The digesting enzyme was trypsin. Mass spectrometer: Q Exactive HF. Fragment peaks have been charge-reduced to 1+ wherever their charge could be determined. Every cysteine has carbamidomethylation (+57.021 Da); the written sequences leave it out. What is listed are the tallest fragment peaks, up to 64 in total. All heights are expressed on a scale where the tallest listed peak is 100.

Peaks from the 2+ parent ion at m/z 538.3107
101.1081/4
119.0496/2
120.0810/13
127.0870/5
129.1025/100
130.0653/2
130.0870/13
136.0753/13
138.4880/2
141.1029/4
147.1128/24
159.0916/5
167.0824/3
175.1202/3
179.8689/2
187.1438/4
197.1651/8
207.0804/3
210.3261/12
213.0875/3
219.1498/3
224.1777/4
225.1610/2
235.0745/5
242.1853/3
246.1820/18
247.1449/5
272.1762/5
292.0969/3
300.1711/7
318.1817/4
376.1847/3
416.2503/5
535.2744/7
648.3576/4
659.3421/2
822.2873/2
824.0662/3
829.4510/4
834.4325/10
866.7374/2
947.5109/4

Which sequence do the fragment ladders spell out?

The precursor appears at m/z 538.3107 with charge 2+; its neutral mass is 1074.607 Da.

y series, read from the C-terminus, starting from water plus a proton (19.018):
y1 147.1128: +128.0950 = K
y2 246.1820: +99.0692 = V
y? 535.2744: +289.0924 = a gap (could be C(+57.02) + E, in either order)
y? 648.3576: +113.0832 = L/I
y? 834.4325: +186.0749 = W
y? 947.5109: +113.0784 = L/I
The gap from the last y ion to the whole peptide (MH+) is 128.10, which corresponds to K

What the steps support is KLWL(289.0924 Da)VK; they leave the rest open. Each L may be isoleucine.

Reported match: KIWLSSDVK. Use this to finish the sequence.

Gap 289.0924 -> SSD (289.091)
Total: 1074.607 Da calculated, 1074.607 Da from the precursor.

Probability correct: 99%
Peak annotations: 101.1081 a1, 129.1025 y1-H2O, 130.0870 y1-NH3, 147.1128 y1, 159.0916 imm(W), 224.1777 b2-H2O, 225.1610 b2-NH3, 242.1853 b2, 246.1820 y2, 535.2744 y5, 648.3576 y6, 834.4325 y7, 947.5109 y8